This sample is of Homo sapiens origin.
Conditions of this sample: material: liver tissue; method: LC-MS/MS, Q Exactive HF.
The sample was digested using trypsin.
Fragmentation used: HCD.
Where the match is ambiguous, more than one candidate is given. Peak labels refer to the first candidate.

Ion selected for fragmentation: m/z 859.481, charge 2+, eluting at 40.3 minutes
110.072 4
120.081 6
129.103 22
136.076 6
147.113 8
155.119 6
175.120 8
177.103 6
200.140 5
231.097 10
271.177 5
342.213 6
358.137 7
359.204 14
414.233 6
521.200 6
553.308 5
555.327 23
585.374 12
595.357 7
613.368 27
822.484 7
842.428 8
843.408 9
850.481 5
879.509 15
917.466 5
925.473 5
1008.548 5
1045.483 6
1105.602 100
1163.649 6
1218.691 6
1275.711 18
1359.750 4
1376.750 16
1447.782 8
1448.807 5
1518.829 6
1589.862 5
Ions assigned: y1 175.120, y3 359.204, y5 555.327, y8 822.484, y9 879.509, y10 1008.548, y11 1105.602, y11(2+) 553.308, y12 1218.691, y13 1275.711, y14 1376.750, y15 1447.782, y16 1518.829, y17 1589.862, b2 200.140, b3 271.177, b4 342.213, b7 613.368, b13 1163.649, b15 1359.750, b7-H2O 595.357, a7 585.374, precursor-H2O(2+) 850.481
Candidates: {"KAAATGLPEGPAVPVPSR": "99%"}
Modifications: none; Monoisotopic mass: 1716.9523 Da; Matched intensity: 72%; Source protein: Zinc transporter ZIP11 (SLC39A11, Q8N1S5); Residues: 163-180; Taxon: Homo sapiens; Observed mass: 1716.947 Da